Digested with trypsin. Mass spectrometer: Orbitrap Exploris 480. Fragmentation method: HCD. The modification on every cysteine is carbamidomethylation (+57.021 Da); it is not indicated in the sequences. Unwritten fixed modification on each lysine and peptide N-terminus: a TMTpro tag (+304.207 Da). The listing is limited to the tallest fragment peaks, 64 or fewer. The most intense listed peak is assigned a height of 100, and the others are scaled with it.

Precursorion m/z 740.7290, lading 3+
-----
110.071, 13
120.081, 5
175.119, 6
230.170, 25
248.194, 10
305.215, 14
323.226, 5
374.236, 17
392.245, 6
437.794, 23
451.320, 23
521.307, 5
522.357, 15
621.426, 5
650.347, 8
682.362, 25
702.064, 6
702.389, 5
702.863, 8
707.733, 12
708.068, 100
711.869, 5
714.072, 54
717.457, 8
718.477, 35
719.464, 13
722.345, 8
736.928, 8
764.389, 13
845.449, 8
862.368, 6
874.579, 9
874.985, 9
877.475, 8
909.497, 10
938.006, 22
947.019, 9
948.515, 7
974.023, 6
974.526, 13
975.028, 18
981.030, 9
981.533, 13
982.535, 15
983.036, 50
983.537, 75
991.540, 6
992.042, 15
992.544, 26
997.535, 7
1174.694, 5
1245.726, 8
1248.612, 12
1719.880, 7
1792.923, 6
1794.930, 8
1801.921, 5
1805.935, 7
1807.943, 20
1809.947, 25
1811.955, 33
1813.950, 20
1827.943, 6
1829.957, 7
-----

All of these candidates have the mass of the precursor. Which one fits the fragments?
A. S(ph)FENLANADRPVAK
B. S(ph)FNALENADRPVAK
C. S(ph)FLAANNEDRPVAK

Final answer: A, S(ph)FENLANADRPVAK.

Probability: 99%
Matched peaks: 451.320 (y1+); 522.357 (y2+); 621.426 (y3+); 718.477 (y4+); 874.579 (y5+); 437.794 (y5++); 1174.694 (y8+); 1245.726 (y9+); 736.928 (y11++); 874.985 (y13++); 862.368 (b4+); 521.307 (b2-H3PO4+); 650.347 (b3-H3PO4+); 764.389 (b4-H3PO4+); 877.475 (b5-H3PO4+); 948.515 (b6-H3PO4+); 1248.612 (b9-H3PO4+); 702.863 (b10-H3PO4++); 708.068 (precursor-H3PO4+++); 120.081 (immonium F); 305.215 (whole tag)